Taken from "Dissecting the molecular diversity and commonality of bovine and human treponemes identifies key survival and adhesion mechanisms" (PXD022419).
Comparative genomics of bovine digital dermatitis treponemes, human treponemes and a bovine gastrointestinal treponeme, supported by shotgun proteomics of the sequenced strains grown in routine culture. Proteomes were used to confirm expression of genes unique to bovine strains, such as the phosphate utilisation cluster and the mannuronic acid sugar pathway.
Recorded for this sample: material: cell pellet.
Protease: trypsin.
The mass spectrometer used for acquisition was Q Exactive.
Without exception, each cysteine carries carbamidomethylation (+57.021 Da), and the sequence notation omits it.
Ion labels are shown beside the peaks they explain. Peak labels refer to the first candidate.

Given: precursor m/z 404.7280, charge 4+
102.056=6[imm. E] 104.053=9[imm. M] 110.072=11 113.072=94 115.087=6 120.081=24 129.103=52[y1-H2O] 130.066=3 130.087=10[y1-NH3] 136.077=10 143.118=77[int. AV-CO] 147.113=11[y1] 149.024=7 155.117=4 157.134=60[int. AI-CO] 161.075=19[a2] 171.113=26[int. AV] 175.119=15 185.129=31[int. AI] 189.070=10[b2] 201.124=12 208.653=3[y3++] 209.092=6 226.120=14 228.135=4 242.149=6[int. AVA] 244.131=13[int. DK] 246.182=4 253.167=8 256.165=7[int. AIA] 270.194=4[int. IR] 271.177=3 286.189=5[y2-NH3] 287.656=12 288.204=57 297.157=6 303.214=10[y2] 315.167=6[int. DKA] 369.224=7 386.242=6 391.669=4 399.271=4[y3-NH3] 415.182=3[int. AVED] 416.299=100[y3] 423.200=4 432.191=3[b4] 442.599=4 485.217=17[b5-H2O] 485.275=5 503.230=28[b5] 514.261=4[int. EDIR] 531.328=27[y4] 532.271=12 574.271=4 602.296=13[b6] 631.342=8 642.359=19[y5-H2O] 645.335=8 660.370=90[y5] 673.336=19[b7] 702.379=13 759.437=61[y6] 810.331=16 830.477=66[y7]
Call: GMDKAVAIAVEDIRK (confident, 99%)
Modifications: none; Molecular formula: C69H122N20O22S; Explained intensity: 68%; Backbone bonds with an ion: 12 of 14; Neutral mass: 1614.883 Da; Order taken from the database: G1-M2, D3-K4